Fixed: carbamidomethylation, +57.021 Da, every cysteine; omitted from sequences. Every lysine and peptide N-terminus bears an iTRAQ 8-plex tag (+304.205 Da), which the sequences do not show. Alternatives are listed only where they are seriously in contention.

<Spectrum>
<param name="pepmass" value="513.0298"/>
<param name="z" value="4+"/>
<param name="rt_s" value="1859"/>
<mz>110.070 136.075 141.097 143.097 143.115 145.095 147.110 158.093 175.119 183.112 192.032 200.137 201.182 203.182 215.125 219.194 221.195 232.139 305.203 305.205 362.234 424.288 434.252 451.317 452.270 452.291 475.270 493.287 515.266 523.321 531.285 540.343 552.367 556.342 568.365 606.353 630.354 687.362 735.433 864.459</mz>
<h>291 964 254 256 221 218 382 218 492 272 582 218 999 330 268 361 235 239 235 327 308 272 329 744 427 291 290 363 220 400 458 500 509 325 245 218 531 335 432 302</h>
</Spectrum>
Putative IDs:
* TSLEELQGGSLVNLER (prob. 0.90)
Modified residues: only the fixed ones
Chemical formula: C80[13C]7H149N24[15N]O31
Theoretical neutral mass: 2048.1057 Da
Error: -7.6 ppm
Bonds covered: 5 of 15
Neutral mass: 2048.090 Da
Labelled peaks: 175.12 -> y1, 531.29 -> y4, 630.35 -> y5, 493.29 -> b2, 864.46 -> b5, 158.09 -> y1-NH3

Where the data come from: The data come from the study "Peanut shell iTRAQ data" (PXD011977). Organism of origin: Arachis hypogaea. Recorded for this sample: run type: fraction series; material: shell; extract: high-pH reversed-phase peptide fraction; itraq channels: mixed treatment conditions. Enzymatic digestion was performed using trypsin. Measurements were performed with TripleTOF 5600 as the instrument.